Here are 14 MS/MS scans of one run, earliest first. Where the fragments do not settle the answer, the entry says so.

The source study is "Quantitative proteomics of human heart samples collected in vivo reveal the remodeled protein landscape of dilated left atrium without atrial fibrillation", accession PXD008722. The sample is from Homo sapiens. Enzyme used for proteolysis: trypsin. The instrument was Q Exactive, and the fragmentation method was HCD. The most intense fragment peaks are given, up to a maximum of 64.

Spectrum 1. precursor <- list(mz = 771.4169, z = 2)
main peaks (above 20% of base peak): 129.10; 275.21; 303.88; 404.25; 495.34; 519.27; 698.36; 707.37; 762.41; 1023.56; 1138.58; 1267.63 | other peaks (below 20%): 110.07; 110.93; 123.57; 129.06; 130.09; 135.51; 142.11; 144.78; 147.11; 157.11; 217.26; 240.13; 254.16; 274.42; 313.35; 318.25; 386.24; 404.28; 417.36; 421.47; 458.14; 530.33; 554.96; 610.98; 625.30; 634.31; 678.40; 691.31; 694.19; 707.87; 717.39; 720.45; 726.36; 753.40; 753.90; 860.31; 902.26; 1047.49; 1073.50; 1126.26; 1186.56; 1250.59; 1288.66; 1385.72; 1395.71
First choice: RPKLPQTSDDEKK
Est. probability: 99%
Cleavages seen: 8 of 12 | From protein: SRA stem-loop-interacting RNA-binding protein, mitochondrial (SLIRP, Q9GZT3) | Protein positions: 95-107 | Organism: Homo sapiens
Fragment assignments:
129.10  y1-H2O
130.09  y1-NH3
147.11  y1
254.16  b2
275.21  y2
386.24  y3-H2O
404.25  y3
495.34  b4
519.27  y4
625.30  b11-H2O²⁺
698.36  b12²⁺
720.45  b6
762.41  precursor-H2O²⁺
1023.56  b9
1047.49  y9
1138.58  b10
1250.59  b11-NH3
1267.63  b11
1288.66  y11
1385.72  y12
1395.71  b12

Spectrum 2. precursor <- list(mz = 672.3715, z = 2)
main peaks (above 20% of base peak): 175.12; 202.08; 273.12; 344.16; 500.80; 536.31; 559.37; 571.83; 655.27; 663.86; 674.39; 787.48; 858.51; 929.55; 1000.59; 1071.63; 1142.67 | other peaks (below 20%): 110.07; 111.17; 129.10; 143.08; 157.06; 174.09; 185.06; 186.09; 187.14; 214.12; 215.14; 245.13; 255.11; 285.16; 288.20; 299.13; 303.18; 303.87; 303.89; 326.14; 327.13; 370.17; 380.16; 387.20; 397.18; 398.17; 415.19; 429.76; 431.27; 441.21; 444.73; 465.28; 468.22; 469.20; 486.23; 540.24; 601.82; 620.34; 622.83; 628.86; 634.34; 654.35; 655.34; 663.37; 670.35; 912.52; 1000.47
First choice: SNAAAAALDKKQR
Est. probability: 99%
Cleavages seen: 12 of 12
Fragment assignments:
143.08  int(AA)
174.09  a2
175.12  y1
185.06  b2-NH3
186.09  int(NA)
202.08  b2
214.12  int(AAA)
245.13  a3
255.11  b3-H2O
273.12  b3
285.16  int(AAAA)
303.18  y2
326.14  b4-H2O
327.13  b4-NH3
344.16  b4
387.20  a5
397.18  b5-H2O
398.17  b5-NH3
415.19  b5
429.76  y7²⁺
431.27  y3
465.28  y8²⁺
468.22  b6-H2O
469.20  b6-NH3
486.23  b6
500.80  y9²⁺
536.31  y10²⁺
540.24  b7-NH3
559.37  y4
571.83  y11²⁺
620.34  y12-NH3²⁺
628.86  y12²⁺
663.37  precursor-H2O²⁺
663.86  precursor-NH3²⁺
670.35  b8
674.39  y5
787.48  y6
858.51  y7
912.52  y8-NH3
929.55  y8
1000.59  y9
1071.63  y10
1142.67  y11

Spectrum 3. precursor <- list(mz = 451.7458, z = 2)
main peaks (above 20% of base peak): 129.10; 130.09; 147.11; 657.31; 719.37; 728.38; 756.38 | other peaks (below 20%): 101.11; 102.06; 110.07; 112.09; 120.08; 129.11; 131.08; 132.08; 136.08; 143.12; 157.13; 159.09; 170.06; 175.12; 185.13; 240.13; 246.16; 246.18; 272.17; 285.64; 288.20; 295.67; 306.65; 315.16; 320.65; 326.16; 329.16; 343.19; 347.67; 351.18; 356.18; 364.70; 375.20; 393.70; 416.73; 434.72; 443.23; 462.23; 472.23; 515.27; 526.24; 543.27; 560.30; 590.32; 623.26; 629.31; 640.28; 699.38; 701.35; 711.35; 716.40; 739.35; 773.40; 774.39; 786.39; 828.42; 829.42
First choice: WREANVK
Est. probability: 99%
Cleavages seen: 6 of 6 | From protein: Myomesin-1 (MYOM1, P52179) | Protein positions: 983-989 | Organism: Homo sapiens
Fragment assignments:
101.11  K immonium
102.06  E immonium
112.09  R-NH3 immonium
129.10  y1-H2O
130.09  y1-NH3
147.11  y1
159.09  W immonium
246.18  y2
320.65  b5-NH3²⁺
326.16  b2-NH3
329.16  b5²⁺
343.19  b2
443.23  precursor-NH3²⁺
472.23  b3
515.27  a4
526.24  b4-NH3
543.27  b4
560.30  y5
629.31  a5
640.28  b5-NH3
657.31  b5
699.38  y6-NH3
716.40  y6
728.38  a6
739.35  b6-NH3
756.38  b6

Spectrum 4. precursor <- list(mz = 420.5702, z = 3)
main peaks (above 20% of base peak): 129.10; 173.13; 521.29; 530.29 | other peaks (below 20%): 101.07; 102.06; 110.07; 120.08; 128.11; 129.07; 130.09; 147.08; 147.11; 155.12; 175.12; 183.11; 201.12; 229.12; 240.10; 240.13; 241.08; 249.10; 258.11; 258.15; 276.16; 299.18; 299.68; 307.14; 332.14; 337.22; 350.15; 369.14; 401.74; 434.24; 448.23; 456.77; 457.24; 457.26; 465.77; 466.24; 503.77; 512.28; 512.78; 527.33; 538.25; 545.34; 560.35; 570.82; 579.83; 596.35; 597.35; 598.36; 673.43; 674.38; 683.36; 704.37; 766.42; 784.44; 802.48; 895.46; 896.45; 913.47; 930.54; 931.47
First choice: TVEQEIRKEK
Est. probability: 99%
Cleavages seen: 8 of 9 | From protein: Triadin (TRDN, Q13061) | Protein positions: 453-462 | Organism: Homo sapiens
Fragment assignments:
101.07  Q immonium
102.06  E immonium
129.10  y1-H2O
130.09  y1-NH3
147.11  y1
173.13  a2
183.11  b2-H2O
201.12  b2
229.12  int(VE)
240.10  int(EQ-H2O)
258.11  int(EQ)
258.15  y2-H2O
276.16  y2
337.22  y5²⁺
401.74  y6²⁺
456.77  y7-H2O²⁺
457.26  y7-NH3²⁺
465.77  y7²⁺
521.29  y8-H2O²⁺
527.33  int(EIRK)
530.29  y8²⁺
560.35  y4
570.82  y9-H2O²⁺
579.83  y9²⁺
673.43  y5
802.48  y6
930.54  y7

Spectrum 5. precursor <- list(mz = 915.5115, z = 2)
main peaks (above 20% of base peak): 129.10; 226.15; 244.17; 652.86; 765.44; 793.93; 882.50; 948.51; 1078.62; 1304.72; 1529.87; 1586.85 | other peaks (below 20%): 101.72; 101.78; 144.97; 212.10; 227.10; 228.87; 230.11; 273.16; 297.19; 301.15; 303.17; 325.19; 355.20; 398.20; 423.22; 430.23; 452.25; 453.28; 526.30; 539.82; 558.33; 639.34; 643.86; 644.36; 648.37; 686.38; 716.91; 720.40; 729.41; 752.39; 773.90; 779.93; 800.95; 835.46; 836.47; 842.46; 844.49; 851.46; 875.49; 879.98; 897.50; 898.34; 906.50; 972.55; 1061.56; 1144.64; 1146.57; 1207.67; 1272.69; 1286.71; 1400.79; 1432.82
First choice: ASAAPKPEPVPVQKGEPK
Est. probability: 99%
Cleavages seen: 15 of 17 | From protein: PDZ and LIM domain protein 5 (PDLIM5, Q96HC4) | Protein positions: 84-101 | Organism: Homo sapiens
Fragment assignments:
129.10  y1-H2O
212.10  b3-H2O
226.15  y2-H2O
227.10  int(PE)
230.11  b3
244.17  y2
273.16  a4
297.19  int(APK)
301.15  b4
325.19  int(PVQ)
355.20  y3-H2O
398.20  b5
423.22  int(PEPV)
430.23  y4
452.25  int(PKPE)
453.28  int(PVQK)
526.30  b6
539.82  y10²⁺
558.33  y5
639.34  int(PVQKGE)
643.86  y12-H2O²⁺
644.36  y12-H2O²⁺ isotope
648.37  int(PKPEPV)
652.86  y12²⁺
686.38  y6
716.91  y13²⁺
720.40  b15-H2O²⁺
729.41  b15²⁺
752.39  b8
765.44  y14²⁺
793.93  b16²⁺
800.95  y15²⁺
836.47  y16²⁺
842.46  b17²⁺
879.98  y17²⁺
882.50  y8
906.50  precursor-H2O²⁺
948.51  b10
1078.62  y10
1144.64  b12
1207.67  y11
1272.69  b13
1286.71  y12-H2O
1304.72  y12
1400.79  b14
1432.82  y13
1529.87  y14
1586.85  b16

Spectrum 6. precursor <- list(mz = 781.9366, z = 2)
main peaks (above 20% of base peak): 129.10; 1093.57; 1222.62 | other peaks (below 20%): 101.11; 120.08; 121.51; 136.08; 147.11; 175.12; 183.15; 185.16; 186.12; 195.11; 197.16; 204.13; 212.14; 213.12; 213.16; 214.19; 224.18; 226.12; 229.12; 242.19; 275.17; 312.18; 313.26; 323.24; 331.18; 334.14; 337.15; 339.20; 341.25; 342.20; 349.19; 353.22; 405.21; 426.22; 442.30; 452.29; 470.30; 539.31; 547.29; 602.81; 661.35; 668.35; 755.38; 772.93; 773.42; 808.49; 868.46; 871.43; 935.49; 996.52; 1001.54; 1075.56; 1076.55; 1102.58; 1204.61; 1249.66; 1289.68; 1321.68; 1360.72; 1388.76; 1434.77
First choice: KLVEPQISELNHR
Est. probability: 99%
Cleavages seen: 12 of 12 | From protein: Dystrophin (DMD, P11532) | Protein positions: 1751-1763 | Organism: Homo sapiens
Fragment assignments:
101.11  a1
175.12  y1
185.16  int(LV-CO)
213.16  int(LV)
214.19  a2
224.18  b2-H2O
226.12  int(PQ)
229.12  int(VE)
242.19  b2
312.18  y2
313.26  a3
323.24  b3-H2O
339.20  b6-H2O²⁺
341.25  b3
342.20  int(LVE)
426.22  y3
442.30  a4
452.29  b4-H2O
470.30  b4
539.31  y4
547.29  y9²⁺
602.81  y10-H2O²⁺
661.35  y11²⁺
668.35  y5
755.38  y6
772.93  precursor-H2O²⁺
773.42  precursor-NH3²⁺
808.49  b7
868.46  y7
996.52  y8
1075.56  y9-H2O
1076.55  y9-NH3
1093.57  y9
1204.61  y10-H2O
1222.62  y10
1321.68  y11
1388.76  b12
1434.77  y12

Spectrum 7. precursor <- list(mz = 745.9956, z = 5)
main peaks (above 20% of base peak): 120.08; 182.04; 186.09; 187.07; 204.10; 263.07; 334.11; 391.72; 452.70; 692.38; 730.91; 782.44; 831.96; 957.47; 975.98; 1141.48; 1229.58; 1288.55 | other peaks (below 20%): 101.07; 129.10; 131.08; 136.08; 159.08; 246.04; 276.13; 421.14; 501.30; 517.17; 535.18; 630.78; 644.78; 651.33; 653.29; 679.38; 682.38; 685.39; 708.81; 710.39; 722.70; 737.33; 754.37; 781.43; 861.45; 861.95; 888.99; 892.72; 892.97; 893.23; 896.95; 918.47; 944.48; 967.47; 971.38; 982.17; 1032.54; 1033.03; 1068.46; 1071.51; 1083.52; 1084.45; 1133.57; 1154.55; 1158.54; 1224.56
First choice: SAGIARPEEGRPVVSGTGNDITTPPNKELPPSPEKK
Est. probability: 90%
Cleavages seen: 13 of 35
Fragment assignments:
129.10  y1-H2O
131.08  a2
159.08  b2
391.72  y7²⁺
501.30  y4
679.38  int(PPNKEL)
682.38  y12²⁺
685.39  y6
710.39  b14²⁺
730.91  y13²⁺
781.43  y14²⁺
782.44  y7
831.96  y15²⁺
861.45  b18²⁺
861.95  b18²⁺ isotope
918.47  b19²⁺
944.48  b28³⁺
967.47  b20-NH3²⁺
975.98  b20²⁺
982.17  b29³⁺
1032.54  b21²⁺
1033.03  b21²⁺ isotope
1133.57  b23²⁺

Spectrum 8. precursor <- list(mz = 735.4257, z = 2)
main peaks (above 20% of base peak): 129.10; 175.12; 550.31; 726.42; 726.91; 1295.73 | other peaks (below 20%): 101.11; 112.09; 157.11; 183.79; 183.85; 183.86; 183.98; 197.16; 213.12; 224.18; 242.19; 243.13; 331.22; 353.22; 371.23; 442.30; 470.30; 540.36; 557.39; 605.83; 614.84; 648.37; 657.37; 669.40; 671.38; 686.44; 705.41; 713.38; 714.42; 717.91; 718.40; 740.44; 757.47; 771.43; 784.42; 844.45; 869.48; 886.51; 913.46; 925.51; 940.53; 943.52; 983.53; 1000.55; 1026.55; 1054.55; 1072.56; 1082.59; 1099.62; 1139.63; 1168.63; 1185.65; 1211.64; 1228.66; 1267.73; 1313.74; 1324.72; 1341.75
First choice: KLEVNEAELLRR
Est. probability: 99%
Cleavages seen: 11 of 11 | From protein: Caveolae-associated protein 1 (CAVIN1, Q6NZI2) | Protein positions: 137-148 | Organism: Homo sapiens
Fragment assignments:
101.11  a1
112.09  R-NH3 immonium
157.11  y1-H2O
175.12  y1
224.18  b2-H2O
242.19  b2
243.13  int(LE)
331.22  y2
353.22  b3-H2O
371.23  b3
442.30  a4
470.30  b4
540.36  y4-NH3
550.31  y9²⁺
557.39  y4
605.83  y10-H2O²⁺
614.84  y10²⁺
648.37  b11²⁺
669.40  y5-NH3
671.38  y11²⁺
686.44  y5
713.38  b6
726.42  precursor-H2O²⁺
726.91  precursor-NH3²⁺
740.44  y6-NH3
757.47  y6
784.42  b7
869.48  y7-NH3
886.51  y7
913.46  b8
983.53  y8-NH3
1000.55  y8
1026.55  b9
1082.59  y9-NH3
1099.62  y9
1139.63  b10
1211.64  y10-NH3
1228.66  y10
1267.73  a11
1295.73  b11
1324.72  y11-NH3
1341.75  y11

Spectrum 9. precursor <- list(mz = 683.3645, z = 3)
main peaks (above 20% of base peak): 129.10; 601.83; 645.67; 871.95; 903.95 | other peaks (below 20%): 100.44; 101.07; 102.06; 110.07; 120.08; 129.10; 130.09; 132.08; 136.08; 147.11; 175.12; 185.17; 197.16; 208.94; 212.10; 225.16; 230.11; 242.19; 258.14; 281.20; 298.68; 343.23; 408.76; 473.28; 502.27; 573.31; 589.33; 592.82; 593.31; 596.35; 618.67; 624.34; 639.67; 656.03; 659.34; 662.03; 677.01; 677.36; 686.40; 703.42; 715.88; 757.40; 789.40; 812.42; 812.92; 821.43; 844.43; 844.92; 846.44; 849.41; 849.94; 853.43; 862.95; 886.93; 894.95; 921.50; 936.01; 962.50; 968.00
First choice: LKTQM(ox)LDQEELLASTRR
Est. probability: 99%
Cleavages seen: 11 of 16 | From protein: Kinesin-1 heavy chain (KIF5B, P33176) | Protein positions: 449-465 | Organism: Homo sapiens
Fragment assignments:
101.07  Q immonium
102.06  E immonium
175.12  y1
225.16  b2-NH3
242.19  b2
343.23  b3
408.76  y7²⁺
473.28  y8²⁺
502.27  y4-NH3
573.31  y5-NH3
592.82  y10-H2O²⁺
593.31  y10-NH3²⁺
601.83  y10²⁺
645.67  y16³⁺
659.34  y11²⁺
662.03  precursor-CH4SO³⁺
677.36  precursor-H2O³⁺
686.40  y6-NH3
703.42  y6
715.88  y12²⁺
757.40  y13-CH4SO²⁺
789.40  y13²⁺
821.43  y14-CH4SO²⁺
844.43  y14-H2O²⁺
844.92  y14-NH3²⁺
846.44  b7
853.43  y14²⁺
871.95  y15-CH4SO²⁺
894.95  y15-H2O²⁺
903.95  y15²⁺
936.01  y16-CH4SO²⁺
968.00  y16²⁺

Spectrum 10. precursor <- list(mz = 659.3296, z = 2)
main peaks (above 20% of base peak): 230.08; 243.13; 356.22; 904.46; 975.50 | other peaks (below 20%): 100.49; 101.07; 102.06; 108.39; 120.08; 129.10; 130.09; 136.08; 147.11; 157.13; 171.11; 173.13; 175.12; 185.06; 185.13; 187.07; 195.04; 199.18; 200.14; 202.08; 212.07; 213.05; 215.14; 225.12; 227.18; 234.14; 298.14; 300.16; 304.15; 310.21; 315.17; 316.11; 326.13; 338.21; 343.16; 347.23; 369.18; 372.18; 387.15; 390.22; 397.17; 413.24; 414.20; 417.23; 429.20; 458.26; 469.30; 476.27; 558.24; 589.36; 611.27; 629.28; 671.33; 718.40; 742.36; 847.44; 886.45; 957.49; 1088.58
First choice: DNIAGEELELSK
Est. probability: 99%
Cleavages seen: 10 of 11 | From protein: Protein cordon-bleu (COBL, O75128) | Protein positions: 200-211 | Organism: Homo sapiens
Fragment assignments:
102.06  E immonium
129.10  y1-H2O
130.09  y1-NH3
147.11  y1
157.13  int(IA-CO)
185.13  int(IA)
187.07  int(GE)
202.08  a2
212.07  b2-H2O
213.05  b2-NH3
215.14  int(EL-CO)
225.12  int(EL-H2O)
230.08  b2
234.14  y2
243.13  int(EL)
315.17  a3
316.11  int(GEE)
326.13  b3-NH3
338.21  int(LEL-H2O)
343.16  b3
347.23  y3
356.22  int(LEL)
372.18  int(EEL)
387.15  int(AGEE)
397.17  b4-NH3
414.20  b4
429.20  int(GEEL)
458.26  y4-H2O
476.27  y4
589.36  y5
718.40  y6
847.44  y7
886.45  y8-H2O
904.46  y8
957.49  y9-H2O
975.50  y9
1088.58  y10

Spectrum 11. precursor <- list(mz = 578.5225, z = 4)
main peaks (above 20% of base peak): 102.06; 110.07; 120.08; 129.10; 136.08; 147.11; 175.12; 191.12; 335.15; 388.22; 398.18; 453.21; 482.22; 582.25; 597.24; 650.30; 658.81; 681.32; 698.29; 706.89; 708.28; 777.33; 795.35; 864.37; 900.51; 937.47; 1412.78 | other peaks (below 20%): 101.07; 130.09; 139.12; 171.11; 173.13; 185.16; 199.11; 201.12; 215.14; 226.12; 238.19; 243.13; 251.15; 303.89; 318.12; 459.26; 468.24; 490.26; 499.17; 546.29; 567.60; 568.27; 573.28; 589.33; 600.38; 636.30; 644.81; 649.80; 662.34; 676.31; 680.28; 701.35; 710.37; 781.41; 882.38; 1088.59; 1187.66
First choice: SDLHEVKQEYSISPTDFC(cam)R
Est. probability: 99%
Cleavages seen: 12 of 18 | From protein: Mitochondrial Rho GTPase 1 (RHOT1, Q8IXI2) | Protein positions: 529-547 | Organism: Homo sapiens
Fragment assignments:
101.07  Q immonium
102.06  E immonium
110.07  H immonium
120.08  F immonium
136.08  Y immonium
171.11  int(PT-CO)
173.13  int(SI-CO)
175.12  y1
199.11  int(PT)
201.12  int(SI)
251.15  int(LH)
318.12  y2-NH3
335.15  y2
398.18  y6²⁺
453.21  b4
482.22  y3
582.25  b5
597.24  y4
649.80  b11-H2O²⁺
650.30  b11-NH3²⁺
658.81  b11²⁺
680.28  y5-H2O
681.32  b6
698.29  y5
777.33  y6-H2O
795.35  y6
864.37  y7-H2O
882.38  y7
937.47  b8

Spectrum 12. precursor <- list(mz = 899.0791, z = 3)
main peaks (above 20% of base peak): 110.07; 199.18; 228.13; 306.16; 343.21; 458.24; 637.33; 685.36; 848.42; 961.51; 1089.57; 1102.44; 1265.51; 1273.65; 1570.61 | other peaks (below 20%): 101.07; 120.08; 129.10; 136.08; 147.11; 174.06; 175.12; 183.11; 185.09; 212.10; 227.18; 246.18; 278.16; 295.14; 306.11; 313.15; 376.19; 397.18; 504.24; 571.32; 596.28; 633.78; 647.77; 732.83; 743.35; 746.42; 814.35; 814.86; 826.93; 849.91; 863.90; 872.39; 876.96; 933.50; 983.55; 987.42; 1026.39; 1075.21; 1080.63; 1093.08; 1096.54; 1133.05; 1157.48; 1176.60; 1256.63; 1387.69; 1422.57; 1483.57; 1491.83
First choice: GAVFEGC(cam)GM(ox)TPNANPSQIYNIDPAR
Est. probability: 99%
Cleavages seen: 14 of 24 | From protein: Serine--tRNA ligase, mitochondrial (SARS2, Q9NP81) | Protein positions: 266-290 | Organism: Homo sapiens
Fragment assignments:
101.07  a2
120.08  F immonium
136.08  Y immonium
175.12  y1
185.09  int(PS)
212.10  int(PN)
228.13  b3
295.14  int(TPN-H2O)
313.15  int(TPN)
343.21  y3
397.18  int(PNAN)
458.24  y4
504.24  b5
571.32  y5
637.33  y11²⁺
685.36  y6
848.42  y7
961.51  y8
1026.39  b10
1089.57  y9
1176.60  y10
1256.63  y11-NH3
1273.65  y11
1387.69  y12
1422.57  b14

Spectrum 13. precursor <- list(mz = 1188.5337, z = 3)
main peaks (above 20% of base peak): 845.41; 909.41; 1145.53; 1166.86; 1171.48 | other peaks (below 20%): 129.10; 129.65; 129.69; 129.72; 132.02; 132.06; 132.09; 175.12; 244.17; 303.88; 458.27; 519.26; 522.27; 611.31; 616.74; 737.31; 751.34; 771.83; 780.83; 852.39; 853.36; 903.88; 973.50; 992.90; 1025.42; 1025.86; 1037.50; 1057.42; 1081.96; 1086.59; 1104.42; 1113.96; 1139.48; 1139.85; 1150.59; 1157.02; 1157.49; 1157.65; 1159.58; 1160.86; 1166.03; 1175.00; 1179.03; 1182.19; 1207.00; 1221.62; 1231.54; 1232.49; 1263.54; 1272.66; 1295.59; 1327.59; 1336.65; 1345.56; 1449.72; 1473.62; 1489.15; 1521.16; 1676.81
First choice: QEMMEYRHQIQSYTC(cam)EIDALKGTNDSLM(ox)R
Est. probability: 90%
Cleavages seen: 10 of 28 | From protein: Desmin (DES, P17661) | Protein positions: 319-347 | Organism: Homo sapiens
Fragment assignments:
175.12  y1
458.27  y4-CH4SO
519.26  y9²⁺
522.27  y4
611.31  y11²⁺
751.34  y6
845.41  y8-CH4SO
852.39  y7
909.41  y8
973.50  y9-CH4SO
1037.50  y9
1086.59  y10-CH4SO
1150.59  y10
1221.62  y11
1272.66  y12-CH4SO
1336.65  y12
1449.72  y13

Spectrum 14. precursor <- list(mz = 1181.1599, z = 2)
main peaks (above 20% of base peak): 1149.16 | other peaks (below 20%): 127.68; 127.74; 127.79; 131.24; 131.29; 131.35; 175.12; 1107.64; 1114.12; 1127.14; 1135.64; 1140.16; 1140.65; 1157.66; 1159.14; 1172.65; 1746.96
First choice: M(ox)RVLVGGGTGFIGTALTQLLNAR
Est. probability: 60%
Fragment assignments:
175.12  y1
1107.64  y22²⁺
1140.65  y11-NH3
1149.16  precursor-CH4SO²⁺
1157.66  y11
1172.65  precursor-NH3²⁺
1746.96  y18